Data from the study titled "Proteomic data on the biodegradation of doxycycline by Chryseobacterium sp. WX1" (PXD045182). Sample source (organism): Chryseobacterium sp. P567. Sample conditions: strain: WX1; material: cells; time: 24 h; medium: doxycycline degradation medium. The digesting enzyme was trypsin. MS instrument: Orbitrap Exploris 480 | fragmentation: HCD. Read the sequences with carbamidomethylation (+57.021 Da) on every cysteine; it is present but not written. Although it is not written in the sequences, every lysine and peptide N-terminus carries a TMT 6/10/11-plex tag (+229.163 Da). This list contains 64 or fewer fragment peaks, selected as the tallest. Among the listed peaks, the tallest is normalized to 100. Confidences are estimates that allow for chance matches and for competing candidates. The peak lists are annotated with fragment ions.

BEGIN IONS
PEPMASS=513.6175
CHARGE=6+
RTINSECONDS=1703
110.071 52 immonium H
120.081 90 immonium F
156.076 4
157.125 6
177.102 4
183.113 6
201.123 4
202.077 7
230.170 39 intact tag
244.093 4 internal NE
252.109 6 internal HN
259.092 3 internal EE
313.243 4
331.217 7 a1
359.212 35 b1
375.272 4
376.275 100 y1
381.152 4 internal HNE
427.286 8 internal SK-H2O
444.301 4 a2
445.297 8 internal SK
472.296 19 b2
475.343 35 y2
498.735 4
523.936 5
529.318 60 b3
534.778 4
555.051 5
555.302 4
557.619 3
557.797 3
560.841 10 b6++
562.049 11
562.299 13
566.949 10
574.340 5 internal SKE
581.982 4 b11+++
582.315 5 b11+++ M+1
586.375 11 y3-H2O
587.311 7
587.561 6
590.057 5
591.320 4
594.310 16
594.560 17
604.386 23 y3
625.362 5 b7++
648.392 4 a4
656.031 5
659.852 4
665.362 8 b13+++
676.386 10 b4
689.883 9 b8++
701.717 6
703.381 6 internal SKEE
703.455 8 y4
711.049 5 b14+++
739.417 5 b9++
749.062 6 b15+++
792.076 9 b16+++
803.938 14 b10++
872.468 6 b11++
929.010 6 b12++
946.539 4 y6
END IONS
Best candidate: ELGFSKEEVEHLHHNEVEVK (confident, 99%)
Precursor error: +0.5 ppm
Intensity explained: 79%
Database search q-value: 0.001
Precursor neutral mass: 3075.661 Da